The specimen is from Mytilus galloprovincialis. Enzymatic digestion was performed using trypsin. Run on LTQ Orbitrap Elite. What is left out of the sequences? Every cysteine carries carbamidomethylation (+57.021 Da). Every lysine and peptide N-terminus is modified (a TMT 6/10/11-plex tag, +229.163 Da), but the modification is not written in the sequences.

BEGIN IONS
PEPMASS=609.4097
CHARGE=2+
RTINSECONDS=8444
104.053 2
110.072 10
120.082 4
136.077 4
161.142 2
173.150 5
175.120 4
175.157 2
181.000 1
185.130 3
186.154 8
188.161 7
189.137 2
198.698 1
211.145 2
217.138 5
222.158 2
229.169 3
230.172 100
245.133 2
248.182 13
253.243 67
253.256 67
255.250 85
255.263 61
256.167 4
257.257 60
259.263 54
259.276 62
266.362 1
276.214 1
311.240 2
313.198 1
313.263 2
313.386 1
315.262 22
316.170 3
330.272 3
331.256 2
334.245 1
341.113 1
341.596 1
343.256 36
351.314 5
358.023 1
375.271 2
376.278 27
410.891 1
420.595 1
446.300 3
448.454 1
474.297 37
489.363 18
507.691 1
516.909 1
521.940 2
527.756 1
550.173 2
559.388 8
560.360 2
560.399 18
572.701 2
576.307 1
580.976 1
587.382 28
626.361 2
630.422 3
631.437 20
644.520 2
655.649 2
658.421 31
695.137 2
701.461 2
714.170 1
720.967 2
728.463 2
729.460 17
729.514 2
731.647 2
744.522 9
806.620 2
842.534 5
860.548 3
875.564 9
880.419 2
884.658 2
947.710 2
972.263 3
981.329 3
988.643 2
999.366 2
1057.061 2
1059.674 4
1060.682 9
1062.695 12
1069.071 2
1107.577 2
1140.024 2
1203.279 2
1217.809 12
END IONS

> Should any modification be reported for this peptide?
Modifications to report: none.

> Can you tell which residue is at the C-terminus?
Lysine, written K.

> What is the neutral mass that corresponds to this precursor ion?
It is 1216.805 Da, since (m/z − 1.00728) × 2 gives that value.

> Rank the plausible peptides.
1. LMLAALK: secure, 99%

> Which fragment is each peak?
104.053: Imm-M
230.172: cleaved tag
256.167: int(LAA)
315.262: a1
316.170: int(MLA)
343.256: b1
376.278: y1
446.300: a2
474.297: b2
489.363: y2
559.388: a3
560.399: y3
587.382: b3
630.422: a4
631.437: y4
658.421: b4
701.461: a5
729.460: b5
744.522: y5
842.534: b6
875.564: y6
1217.809: precursor